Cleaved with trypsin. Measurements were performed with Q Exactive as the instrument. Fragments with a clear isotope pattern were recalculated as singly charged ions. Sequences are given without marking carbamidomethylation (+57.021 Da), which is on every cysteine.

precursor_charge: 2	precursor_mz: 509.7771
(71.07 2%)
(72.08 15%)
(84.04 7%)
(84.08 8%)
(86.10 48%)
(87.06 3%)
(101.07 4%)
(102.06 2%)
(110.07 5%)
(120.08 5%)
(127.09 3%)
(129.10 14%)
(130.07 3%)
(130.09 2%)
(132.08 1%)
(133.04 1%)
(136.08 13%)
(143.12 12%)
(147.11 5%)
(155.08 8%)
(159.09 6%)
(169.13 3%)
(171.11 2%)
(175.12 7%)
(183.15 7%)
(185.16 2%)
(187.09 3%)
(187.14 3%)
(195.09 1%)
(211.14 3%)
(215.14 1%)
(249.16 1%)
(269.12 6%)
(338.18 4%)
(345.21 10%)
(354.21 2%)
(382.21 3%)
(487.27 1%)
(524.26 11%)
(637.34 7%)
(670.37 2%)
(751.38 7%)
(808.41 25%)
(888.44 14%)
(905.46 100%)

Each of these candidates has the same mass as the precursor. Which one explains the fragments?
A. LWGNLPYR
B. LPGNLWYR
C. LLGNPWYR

B: LPGNLWYR. b and y ions matched in the spectrum: 3 for A, 9 for B and 4 for C.

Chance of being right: 99%
Interpreted peaks: [(86.10, "imm. L/I"), (87.06, "imm. N"), (127.09, "int. PG-CO"), (136.08, "imm. Y"), (155.08, "int. PG"), (159.09, "imm. W"), (175.12, "y1"), (183.15, "a2"), (211.14, "b2"), (269.12, "int. PGN"), (338.18, "y2"), (354.21, "a4"), (382.21, "b4"), (524.26, "y3"), (637.34, "y4"), (751.38, "y5"), (808.41, "y6"), (888.44, "y7-NH3"), (905.46, "y7")]